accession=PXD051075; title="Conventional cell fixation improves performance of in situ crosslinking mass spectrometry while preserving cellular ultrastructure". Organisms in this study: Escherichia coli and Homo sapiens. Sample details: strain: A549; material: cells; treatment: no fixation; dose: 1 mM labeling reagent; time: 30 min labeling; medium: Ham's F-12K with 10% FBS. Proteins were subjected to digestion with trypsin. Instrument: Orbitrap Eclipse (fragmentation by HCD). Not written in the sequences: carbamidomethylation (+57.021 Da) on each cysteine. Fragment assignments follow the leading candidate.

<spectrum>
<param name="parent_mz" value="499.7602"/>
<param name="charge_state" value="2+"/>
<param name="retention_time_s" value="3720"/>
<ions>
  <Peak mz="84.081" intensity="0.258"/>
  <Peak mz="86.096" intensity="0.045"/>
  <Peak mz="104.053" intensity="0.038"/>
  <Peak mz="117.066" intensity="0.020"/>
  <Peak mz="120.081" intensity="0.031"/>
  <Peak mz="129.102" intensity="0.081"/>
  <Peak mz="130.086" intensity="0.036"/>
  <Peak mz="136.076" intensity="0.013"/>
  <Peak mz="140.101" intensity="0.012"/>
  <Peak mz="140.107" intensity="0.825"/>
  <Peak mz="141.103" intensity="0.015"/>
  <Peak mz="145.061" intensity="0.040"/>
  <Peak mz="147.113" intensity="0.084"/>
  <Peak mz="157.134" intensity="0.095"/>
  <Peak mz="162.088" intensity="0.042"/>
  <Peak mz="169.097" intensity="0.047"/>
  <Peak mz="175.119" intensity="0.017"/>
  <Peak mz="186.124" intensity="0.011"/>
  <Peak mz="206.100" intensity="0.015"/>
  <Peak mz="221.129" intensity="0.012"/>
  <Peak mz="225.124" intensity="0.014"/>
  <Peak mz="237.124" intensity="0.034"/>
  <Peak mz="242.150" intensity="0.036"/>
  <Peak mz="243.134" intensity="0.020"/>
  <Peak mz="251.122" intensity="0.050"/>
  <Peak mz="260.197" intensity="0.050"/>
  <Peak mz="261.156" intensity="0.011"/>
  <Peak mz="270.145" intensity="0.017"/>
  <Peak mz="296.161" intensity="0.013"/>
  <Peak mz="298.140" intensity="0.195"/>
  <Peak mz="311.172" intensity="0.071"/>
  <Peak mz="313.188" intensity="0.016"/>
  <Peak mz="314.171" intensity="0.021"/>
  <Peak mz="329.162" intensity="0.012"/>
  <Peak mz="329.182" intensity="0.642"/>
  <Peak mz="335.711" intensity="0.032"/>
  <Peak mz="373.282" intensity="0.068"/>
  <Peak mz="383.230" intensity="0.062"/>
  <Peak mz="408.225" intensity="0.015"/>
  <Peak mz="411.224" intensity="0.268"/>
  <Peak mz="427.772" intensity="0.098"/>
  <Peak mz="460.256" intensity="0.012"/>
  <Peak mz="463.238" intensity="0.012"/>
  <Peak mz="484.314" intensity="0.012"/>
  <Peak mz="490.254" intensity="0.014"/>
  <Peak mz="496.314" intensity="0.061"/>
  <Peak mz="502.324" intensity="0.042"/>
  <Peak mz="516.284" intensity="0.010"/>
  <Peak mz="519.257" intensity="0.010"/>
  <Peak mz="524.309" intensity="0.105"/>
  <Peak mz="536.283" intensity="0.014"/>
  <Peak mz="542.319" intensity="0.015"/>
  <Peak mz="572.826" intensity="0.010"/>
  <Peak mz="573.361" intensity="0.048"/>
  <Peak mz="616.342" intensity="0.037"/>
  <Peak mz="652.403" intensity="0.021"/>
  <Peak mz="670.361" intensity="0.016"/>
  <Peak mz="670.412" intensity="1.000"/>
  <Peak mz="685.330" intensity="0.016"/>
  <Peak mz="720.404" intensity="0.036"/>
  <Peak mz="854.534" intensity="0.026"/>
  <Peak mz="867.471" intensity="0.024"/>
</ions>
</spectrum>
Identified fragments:
147.113	y1 +K
261.156	y2 +N
408.225	y3 +F
536.283	y4 +Q
720.404	y5 +K[+56.0262]
867.471	y6 +F
463.238	b3 +MFK[+56.0262]
129.102	y1-H2O
130.086	y1-NH3
519.257	y4-NH3
251.122	a2
84.081	imm(K-NH3)
104.053	imm(M)
120.081	imm(F)
Call: MFK[+56.0262]QFNK
How sure: uncertain, 40%
Competing matches: -